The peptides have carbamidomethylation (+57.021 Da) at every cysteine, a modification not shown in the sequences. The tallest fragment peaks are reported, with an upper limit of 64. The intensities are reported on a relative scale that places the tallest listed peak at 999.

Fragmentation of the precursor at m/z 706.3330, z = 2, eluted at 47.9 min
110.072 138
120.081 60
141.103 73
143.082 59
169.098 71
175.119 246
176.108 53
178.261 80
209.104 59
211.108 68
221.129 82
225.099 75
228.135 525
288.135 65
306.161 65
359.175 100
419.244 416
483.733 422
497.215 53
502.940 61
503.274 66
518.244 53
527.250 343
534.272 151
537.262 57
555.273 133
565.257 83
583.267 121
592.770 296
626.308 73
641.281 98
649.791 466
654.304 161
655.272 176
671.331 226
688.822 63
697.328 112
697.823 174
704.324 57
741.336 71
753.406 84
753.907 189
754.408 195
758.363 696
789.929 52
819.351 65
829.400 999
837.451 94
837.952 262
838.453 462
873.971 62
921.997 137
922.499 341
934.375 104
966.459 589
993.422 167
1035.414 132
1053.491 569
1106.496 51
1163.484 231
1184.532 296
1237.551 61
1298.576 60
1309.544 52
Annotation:
| m/z | ion |
|---|---|
| 175.119 | y1 +R |
| 306.161 | y2 +M |
| 419.244 | y3 +L |
| 534.272 | y4 +D |
| 671.331 | y5 +H |
| 758.363 | y6 +S |
| 829.400 | y7 +A |
| 966.459 | y8 +H |
| 483.733 | y8++ |
| 1053.491 | y9 +S |
| 527.250 | y9++ |
| 1184.532 | y10 +M |
| 592.770 | y10++ |
| 1298.576 | y11 +N |
| 649.791 | y11++ |
| 228.135 | b2 +IN |
| 359.175 | b3 +M |
| 583.267 | b5 +SH |
| 654.304 | b6 +A |
| 741.336 | b7 +S |
| 993.422 | b9 +HD |
| 497.215 | b9++ |
| 1237.551 | b11 +LM |
| 518.244 | y9-H2O++ |
| 641.281 | y11-NH3++ |
| 211.108 | b2-NH3 |
| 565.257 | b5-H2O |
| 555.273 | a5 |
| 626.308 | a6 |
| 697.328 | prec-H2O++ |
| 697.823 | prec-NH3++ |
| 209.104 | internal HA |
| 225.099 | internal SH |
| 110.072 | imm. H |
Putative peptide: INMSHASHDLMR, 0.99
Formula: C57H94N20O18S2
Calculated mass: 1410.6496 Da
Explained intensity: 70%
Backbone bonds with an ion: 11 of 11
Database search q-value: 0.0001
Taxon: Rhizobium etli
Observed mass: 1410.651 Da
Apparently also in the isolation window: FTGATDDAEEAER/2 at m/z 706.30, with y6 704.324, y7 819.351, y8 934.375, y11 1163.484

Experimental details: Sampled organism(s): Rhizobium etli CFN 42. The peptides result from digestion with trypsin. Recorded with HCD fragmentation (instrument: LTQ).